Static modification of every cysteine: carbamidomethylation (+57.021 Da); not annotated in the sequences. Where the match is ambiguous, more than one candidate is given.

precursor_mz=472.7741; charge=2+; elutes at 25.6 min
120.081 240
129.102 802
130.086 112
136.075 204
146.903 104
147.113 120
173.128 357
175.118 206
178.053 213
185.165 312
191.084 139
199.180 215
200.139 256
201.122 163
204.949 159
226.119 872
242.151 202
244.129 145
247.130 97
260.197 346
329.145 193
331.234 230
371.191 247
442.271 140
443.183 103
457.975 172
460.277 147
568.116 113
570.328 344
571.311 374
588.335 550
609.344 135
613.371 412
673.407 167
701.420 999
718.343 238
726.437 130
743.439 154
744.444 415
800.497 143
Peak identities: 260.20 is y2, 331.23 is y3, 460.28 is y4, 588.34 is y5, 701.42 is y6, 244.13 is b3, 442.27 is y4-H2O, 570.33 is y5-H2O, 571.31 is y5-NH3, 226.12 is b3-H2O, 200.14 is AK internal, 242.15 is LQ internal, 329.15 is QEA internal, 371.19 is LQE internal
Proposed sequence: GSVLQEAKL
How sure: very high, 99%
Molecular formula: C41H73N11O14
Calculated mass: 943.5338 Da
Precursor mass error: -0.2 ppm
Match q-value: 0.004
Residues the ladder does not order: G1-V3, K8-L9

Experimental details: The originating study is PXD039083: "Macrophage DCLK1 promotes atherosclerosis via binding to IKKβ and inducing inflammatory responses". The sample was prepared from Homo sapiens. Sample details: strain: HEK293T; material: cell lysate immunoprecipitate; genotype: Flag-DCLK1 overexpression; extract: co-immunoprecipitation. Protease used: trypsin. The mass spectrometer used was Q Exactive Plus, with HCD as the fragmentation method.